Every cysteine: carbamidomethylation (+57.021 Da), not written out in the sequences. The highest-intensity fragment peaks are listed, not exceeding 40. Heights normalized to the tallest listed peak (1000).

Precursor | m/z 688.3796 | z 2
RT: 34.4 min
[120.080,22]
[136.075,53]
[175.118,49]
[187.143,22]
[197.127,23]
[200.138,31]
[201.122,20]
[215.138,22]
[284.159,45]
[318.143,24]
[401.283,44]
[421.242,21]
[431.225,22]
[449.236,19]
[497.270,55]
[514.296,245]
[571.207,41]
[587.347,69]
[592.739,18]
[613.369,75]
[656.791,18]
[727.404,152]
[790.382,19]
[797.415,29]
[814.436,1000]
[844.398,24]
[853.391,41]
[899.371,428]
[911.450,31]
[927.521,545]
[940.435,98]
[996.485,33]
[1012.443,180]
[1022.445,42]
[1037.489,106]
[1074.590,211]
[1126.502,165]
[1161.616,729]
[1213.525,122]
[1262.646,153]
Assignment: ITSFISNVPIER
Estimated probability: 99%
Other possibilities: none in contention
Elemental formula: C62H102N16O19
Monoisotopic mass: 1374.7507 Da
Bonds covered: 8 of 11
Order taken from the database: I1-T2, P9-E11
Marked peaks:
[120.080,22] "imm. F"
[136.075,53] "unassigned"
[175.118,49] "y1"
[187.143,22] "a2"
[197.127,23] "b2-18"
[200.138,31] "unassigned"
[201.122,20] "internal IS"
[215.138,22] "b2"
[284.159,45] "b3-18"
[318.143,24] "unassigned"
[401.283,44] "unassigned"
[421.242,21] "a4"
[431.225,22] "b4-18"
[449.236,19] "b4"
[497.270,55] "y4-17"
[514.296,245] "y4"
[571.207,41] "unassigned"
[587.347,69] "unassigned"
[592.739,18] "unassigned"
[613.369,75] "y5"
[656.791,18] "unassigned"
[727.404,152] "y6"
[790.382,19] "unassigned"
[797.415,29] "y7-17"
[814.436,1000] "y7"
[844.398,24] "unassigned"
[853.391,41] "unassigned"
[899.371,428] "unassigned"
[911.450,31] "unassigned"
[927.521,545] "y8"
[940.435,98] "unassigned"
[996.485,33] "unassigned"
[1012.443,180] "unassigned"
[1022.445,42] "unassigned"
[1037.489,106] "unassigned"
[1074.590,211] "y9"
[1126.502,165] "unassigned"
[1161.616,729] "y10"
[1213.525,122] "unassigned"
[1262.646,153] "unassigned"

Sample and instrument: The sample was sourced from Polytomella sp. SAG 198.80. Recorded for this sample: strain: SAG 198.80; material: cells; medium: HAP medium with acetate (1 gC/L); time: exponential growth phase. Proteins were proteolysed with trypsin. Spectrometer: Q Exactive HF.